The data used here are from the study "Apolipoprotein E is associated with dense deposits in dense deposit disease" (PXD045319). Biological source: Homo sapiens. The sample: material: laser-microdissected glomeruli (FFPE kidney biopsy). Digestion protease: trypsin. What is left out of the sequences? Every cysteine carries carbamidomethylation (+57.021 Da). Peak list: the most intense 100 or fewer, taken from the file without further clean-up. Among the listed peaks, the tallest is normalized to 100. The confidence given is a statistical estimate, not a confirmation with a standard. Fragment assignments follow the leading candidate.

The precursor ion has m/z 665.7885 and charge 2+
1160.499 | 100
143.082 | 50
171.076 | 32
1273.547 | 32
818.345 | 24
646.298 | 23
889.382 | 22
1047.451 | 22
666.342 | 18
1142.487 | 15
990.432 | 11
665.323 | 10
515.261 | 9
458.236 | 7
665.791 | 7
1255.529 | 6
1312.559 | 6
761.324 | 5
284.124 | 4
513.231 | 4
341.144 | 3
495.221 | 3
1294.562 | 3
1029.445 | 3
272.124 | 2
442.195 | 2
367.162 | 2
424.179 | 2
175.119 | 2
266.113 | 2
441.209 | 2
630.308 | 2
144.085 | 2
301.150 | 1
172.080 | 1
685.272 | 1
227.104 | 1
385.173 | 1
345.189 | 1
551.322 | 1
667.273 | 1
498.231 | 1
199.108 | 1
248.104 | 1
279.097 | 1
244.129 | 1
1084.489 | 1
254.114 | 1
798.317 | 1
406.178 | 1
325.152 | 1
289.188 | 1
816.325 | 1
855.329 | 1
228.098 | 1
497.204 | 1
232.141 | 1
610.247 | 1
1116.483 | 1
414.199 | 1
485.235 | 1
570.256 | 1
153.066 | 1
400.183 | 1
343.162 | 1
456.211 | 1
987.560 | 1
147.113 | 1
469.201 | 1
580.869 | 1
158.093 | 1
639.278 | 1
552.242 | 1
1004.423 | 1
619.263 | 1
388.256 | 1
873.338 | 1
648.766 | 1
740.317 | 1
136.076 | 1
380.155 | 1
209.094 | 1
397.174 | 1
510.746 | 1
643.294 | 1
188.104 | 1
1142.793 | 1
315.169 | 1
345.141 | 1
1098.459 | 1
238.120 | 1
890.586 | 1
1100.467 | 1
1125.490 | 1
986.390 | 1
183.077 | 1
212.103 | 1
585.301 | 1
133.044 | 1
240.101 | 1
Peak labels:
y1: 175.119
y2: 232.141
y3: 345.189
y4: 458.236
y5: 515.261
y6: 646.298
y7: 761.324
y8: 818.345
y9: 889.382
y10: 990.432
y11: 1047.451
y12: 1160.499
y13: 1273.547
b2: 171.076
b3: 284.124
b4: 341.144
b5: 442.195
b6: 513.231
b7: 570.256
b8: 685.272
b9: 816.325
b10: 873.338
b11: 986.390
y1-NH3: 158.093
y4-NH3: 441.209
y5-NH3: 498.231
y11-H2O: 1029.445
y12-H2O: 1142.487
y13-H2O: 1255.529
b2-H2O: 153.066
b3-H2O: 266.113
b5-H2O: 424.179
b6-H2O: 495.221
b7-H2O: 552.242
b10-H2O: 855.329
a2: 143.082
a5: 414.199
a6: 485.235
precursor++: 665.791
internal-P(ox)P(ox)-CO: 199.108
internal-P(ox)P(ox): 227.104
internal-P(ox)GT-H2O: 254.114
internal-P(ox)GT: 272.124
internal-P(ox)GTA: 343.162
internal-TAGD: 345.141
internal-P(ox)P(ox)GT: 385.173
internal-P(ox)GTAG: 400.183
internal-P(ox)P(ox)GTA: 456.211
a2 isotope: 144.085
b2 isotope: 172.080
Top hit: GP(ox)P(ox)GTAGDMGP(ox)P(ox)GR (confidence 0.75)
Precursor neutral mass: 1329.562 Da